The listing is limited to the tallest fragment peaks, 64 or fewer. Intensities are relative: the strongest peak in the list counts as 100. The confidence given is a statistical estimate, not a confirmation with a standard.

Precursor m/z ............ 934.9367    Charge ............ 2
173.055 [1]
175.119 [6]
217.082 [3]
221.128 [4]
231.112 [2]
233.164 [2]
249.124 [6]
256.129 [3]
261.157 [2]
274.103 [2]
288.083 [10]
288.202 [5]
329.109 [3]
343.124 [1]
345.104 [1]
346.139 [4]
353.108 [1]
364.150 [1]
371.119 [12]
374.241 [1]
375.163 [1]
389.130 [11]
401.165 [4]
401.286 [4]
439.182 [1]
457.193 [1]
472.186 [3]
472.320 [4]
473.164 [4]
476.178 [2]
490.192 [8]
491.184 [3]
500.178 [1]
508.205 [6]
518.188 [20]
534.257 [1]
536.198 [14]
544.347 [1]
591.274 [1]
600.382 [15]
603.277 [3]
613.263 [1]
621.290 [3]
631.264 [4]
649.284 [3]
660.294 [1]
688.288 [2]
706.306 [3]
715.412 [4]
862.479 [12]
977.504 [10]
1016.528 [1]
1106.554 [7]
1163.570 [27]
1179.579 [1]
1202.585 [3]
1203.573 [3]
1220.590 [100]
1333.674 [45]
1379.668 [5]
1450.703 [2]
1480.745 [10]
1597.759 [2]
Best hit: N[+0.9840]GDTFLGGEDFDQALLR - very strong
Mods: deamidation on N1; Precursor error: +0.0 ppm; Share of listed intensity explained: 85%; Measured neutral mass: 1867.859 Da; Residues the ladder does not order: N1-G2
Matched peaks: 173.055 -> b2; 175.119 -> y1; 217.082 -> internal DT; 221.128 -> internal TF-CO; 231.112 -> internal TF-H2O; 233.164 -> internal FL-CO; 249.124 -> internal TF; 261.157 -> internal FL; 274.103 -> internal GDT; 288.083 -> b3; 288.202 -> y2; 346.139 -> internal DTF-H2O; 364.150 -> internal DTF; 371.119 -> b4-H2O; 389.130 -> b4; 401.286 -> y3; 472.320 -> y4; 508.205 -> a5; 518.188 -> b5-H2O; 536.198 -> b5; 600.382 -> y5; 621.290 -> a6; 649.284 -> b6; 688.288 -> b7-H2O; 706.306 -> b7; 715.412 -> y6; 862.479 -> y7; 977.504 -> y8; 1106.554 -> y9; 1163.570 -> y10; 1202.585 -> y11-H2O; 1203.573 -> y11-NH3; 1220.590 -> y11; 1333.674 -> y12; 1480.745 -> y13

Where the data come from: Sample source (organism): Homo sapiens. Recorded for this sample: run type: fraction series; strain: Hep3B; material: cells; health: hepatocellular carcinoma; method: Q Exactive, data-dependent LC-MS/MS; fraction: fraction 1. Precursors were fragmented using HCD.